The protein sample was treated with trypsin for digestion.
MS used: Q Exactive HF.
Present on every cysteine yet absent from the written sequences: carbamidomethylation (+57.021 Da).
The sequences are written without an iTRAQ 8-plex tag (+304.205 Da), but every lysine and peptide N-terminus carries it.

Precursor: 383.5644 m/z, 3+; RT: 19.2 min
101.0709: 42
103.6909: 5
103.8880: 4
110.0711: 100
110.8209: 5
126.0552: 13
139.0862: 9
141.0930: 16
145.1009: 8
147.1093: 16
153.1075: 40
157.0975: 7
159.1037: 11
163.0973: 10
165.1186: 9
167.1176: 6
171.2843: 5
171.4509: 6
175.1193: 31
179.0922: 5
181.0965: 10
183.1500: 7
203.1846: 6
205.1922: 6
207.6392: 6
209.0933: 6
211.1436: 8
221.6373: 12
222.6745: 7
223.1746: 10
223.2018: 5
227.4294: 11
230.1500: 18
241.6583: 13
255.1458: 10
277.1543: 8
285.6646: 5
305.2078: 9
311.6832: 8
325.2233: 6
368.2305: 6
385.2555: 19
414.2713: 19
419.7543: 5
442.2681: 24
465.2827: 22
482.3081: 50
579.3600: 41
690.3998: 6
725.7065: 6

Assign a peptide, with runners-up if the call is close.
HQPPPIR
Estimated probability: 95%
Not ruled out: none

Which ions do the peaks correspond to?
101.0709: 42 immonium Q
103.6909: 5 unassigned
103.8880: 4 unassigned
110.0711: 100 immonium H
110.8209: 5 unassigned
126.0552: 13 unassigned
139.0862: 9 unassigned
141.0930: 16 unassigned
145.1009: 8 unassigned
147.1093: 16 unassigned
153.1075: 40 unassigned
157.0975: 7 unassigned
159.1037: 11 unassigned
163.0973: 10 unassigned
165.1186: 9 unassigned
167.1176: 6 unassigned
171.2843: 5 unassigned
171.4509: 6 unassigned
175.1193: 31 y(1)
179.0922: 5 unassigned
181.0965: 10 unassigned
183.1500: 7 internal PI-CO
203.1846: 6 unassigned
205.1922: 6 unassigned
207.6392: 6 unassigned
209.0933: 6 unassigned
211.1436: 8 internal PI
221.6373: 12 b(1)^2
222.6745: 7 unassigned
223.1746: 10 unassigned
223.2018: 5 unassigned
227.4294: 11 unassigned
230.1500: 18 unassigned
241.6583: 13 y(4)^2
255.1458: 10 unassigned
277.1543: 8 b(2)-NH3^2
285.6646: 5 b(2)^2
305.2078: 9 unassigned
311.6832: 8 unassigned
325.2233: 6 unassigned
368.2305: 6 y(3)-NH3
385.2555: 19 y(3)
414.2713: 19 a(1)
419.7543: 5 unassigned
442.2681: 24 b(1)
465.2827: 22 y(4)-NH3
482.3081: 50 y(4)
579.3600: 41 y(5)
690.3998: 6 y(6)-NH3
725.7065: 6 unassigned

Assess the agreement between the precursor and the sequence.
Since the calculated m/z is 383.5662, the error works out to -4.8 ppm.

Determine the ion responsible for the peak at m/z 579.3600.
The ion y(5) gives the peak at m/z 579.3600; it corresponds to the last 5 residues (PPPIR), charge 1+.

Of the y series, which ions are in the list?
y1, y3, y4 and y5.

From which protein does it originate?
Amidohydrolase-related domain-containing protein (A0A8C2NKP9), residues 640 to 646 (shared; other genes: 6).